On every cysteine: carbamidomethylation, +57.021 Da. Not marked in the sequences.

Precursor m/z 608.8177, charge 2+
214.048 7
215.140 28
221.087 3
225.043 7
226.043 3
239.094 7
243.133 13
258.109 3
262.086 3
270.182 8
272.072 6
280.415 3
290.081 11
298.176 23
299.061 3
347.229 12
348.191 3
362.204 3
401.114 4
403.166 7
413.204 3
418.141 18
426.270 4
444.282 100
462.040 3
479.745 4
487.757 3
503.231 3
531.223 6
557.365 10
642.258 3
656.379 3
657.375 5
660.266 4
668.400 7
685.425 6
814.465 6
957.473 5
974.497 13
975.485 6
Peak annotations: [(347.23, "y2 +K[Lactyl]K"), (444.28, "y3 +P"), (557.37, "y4 +I"), (685.43, "y5 +Q"), (814.47, "y6 +E"), (974.50, "y7 +C"), (487.76, "y7²⁺"), (243.13, "b2 +LE"), (403.17, "b3 +C"), (660.27, "b5 +EQ"), (426.27, "y3-H2O"), (668.40, "y5-NH3"), (957.47, "y7-NH3"), (642.26, "b5-H2O"), (215.14, "a2"), (258.11, "internal EQ"), (262.09, "internal EC-CO"), (270.18, "internal PK[Lactyl]-CO"), (272.07, "internal EC-H2O"), (290.08, "internal EC"), (298.18, "internal PK[Lactyl]"), (418.14, "internal CEQ"), (531.22, "internal CEQI")]
Likeliest peptide: LECEQIPK[Lactyl]K (prob. 85%)
Intensity explained: 81%
Bond coverage: 6 of 8
Protein match: Zinc finger CCCH domain-containing protein 8 (ZC3H8, Q8N5P1)
Protein positions: 44-52

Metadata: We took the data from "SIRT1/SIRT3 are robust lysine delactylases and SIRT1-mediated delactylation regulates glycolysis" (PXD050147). Species: Homo sapiens. The peptides result from digestion with trypsin. The mass spectrometer used was Q Exactive HF, with HCD as the fragmentation method.